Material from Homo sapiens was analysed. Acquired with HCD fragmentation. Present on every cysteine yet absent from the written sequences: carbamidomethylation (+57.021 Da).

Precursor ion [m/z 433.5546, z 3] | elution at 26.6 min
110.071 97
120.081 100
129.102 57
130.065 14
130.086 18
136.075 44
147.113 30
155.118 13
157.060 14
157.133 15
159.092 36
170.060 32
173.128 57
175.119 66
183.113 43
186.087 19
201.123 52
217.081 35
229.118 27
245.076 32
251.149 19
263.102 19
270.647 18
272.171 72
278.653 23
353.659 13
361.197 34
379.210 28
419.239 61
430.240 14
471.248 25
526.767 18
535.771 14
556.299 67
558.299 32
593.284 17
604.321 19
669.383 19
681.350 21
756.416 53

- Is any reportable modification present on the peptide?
  Nope.

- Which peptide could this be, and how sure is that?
  LDEGQSLHFPR
Probability correct: 99%
Also possible: none

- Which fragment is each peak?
  imm(H) 110.07
imm(F) 120.08
y1 175.12
int(GQ) 186.09
a2 201.12
int(DE-CO) 217.08
b2 229.12
int(DE) 245.08
int(LH) 251.15
y2 272.17
y4++ 278.65
y3 419.24
y8++ 471.25
y9-H2O++ 526.77
y9++ 535.77
y4 556.30
y10++ 593.28
y5 669.38
y6 756.42

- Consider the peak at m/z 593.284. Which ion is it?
  The ion y10++ accounts for m/z 593.284: the last 10 residues (DEGQSLHFPR), charge 2+.

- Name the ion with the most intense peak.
  It is imm(F) at m/z 120.081: the immonium ion of phenylalanine.

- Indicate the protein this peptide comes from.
  Hemicentin-2 (HMCN2, Q8NDA2), residues 1395 to 1405.